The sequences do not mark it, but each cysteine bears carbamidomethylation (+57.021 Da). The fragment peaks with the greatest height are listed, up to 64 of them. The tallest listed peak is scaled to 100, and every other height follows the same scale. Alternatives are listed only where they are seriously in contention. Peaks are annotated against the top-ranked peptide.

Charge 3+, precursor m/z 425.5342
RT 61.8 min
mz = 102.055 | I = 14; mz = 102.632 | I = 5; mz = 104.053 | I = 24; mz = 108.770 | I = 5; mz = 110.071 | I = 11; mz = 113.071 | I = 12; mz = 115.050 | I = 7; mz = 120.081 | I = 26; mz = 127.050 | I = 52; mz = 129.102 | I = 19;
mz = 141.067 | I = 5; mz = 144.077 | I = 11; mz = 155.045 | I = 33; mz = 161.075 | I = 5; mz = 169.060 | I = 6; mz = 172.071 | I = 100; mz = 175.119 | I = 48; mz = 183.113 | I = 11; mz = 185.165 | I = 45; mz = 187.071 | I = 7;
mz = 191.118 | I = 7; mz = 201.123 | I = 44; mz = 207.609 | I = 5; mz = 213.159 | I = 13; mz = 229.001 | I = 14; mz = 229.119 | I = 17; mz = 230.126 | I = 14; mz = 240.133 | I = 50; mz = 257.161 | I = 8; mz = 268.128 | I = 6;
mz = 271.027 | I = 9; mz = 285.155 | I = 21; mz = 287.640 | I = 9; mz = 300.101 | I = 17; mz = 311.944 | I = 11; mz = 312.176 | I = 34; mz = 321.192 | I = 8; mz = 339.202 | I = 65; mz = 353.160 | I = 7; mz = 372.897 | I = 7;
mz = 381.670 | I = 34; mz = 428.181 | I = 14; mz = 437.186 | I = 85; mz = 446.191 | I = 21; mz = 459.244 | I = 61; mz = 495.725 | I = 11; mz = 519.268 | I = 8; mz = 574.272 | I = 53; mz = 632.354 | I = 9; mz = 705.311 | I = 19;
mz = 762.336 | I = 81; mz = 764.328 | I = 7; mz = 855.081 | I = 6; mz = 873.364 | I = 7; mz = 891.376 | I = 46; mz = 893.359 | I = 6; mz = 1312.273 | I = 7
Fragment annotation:
imm(E) 102.055
imm(M) 104.053
imm(H) 110.071
imm(F) 120.081
a2 144.077
b2-NH3 155.045
internal EG-H2O 169.060
b2 172.071
y1 175.119
internal LV-CO 185.165
internal EG 187.071
internal VE-CO 201.123
internal LV 213.159
internal VE 229.119
y3(2+) 230.126
a3 257.161
b3-NH3 268.128
b3 285.155
y4(2+) 287.640
y2 312.176
y5(2+) 353.160
y6(2+) 381.670
y7-H2O(2+) 437.186
y7(2+) 446.191
y3 459.244
y8(2+) 495.725
y4 574.272
y5 705.311
y6 762.336
y7-H2O 873.364
y7 891.376
Peptide: GNLVEGMDFHR
How sure: almost certain, 99%
PTMs: none; Precursor mass error: -5.2 ppm; Precursor neutral mass: 1273.581 Da

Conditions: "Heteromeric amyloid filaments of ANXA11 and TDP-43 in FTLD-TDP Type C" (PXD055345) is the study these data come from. Species of origin: Homo sapiens. Recorded for this sample: material: prefrontal cortex, sarkosyl-insoluble filament extract; clinical group: FTLD-TDP type C; extract: sarkosyl-insoluble, chymotrypsin digest; fraction: 5. Cleavage enzyme: chymotrypsin. Mass spectrometer Q Exactive Plus, fragmentation HCD.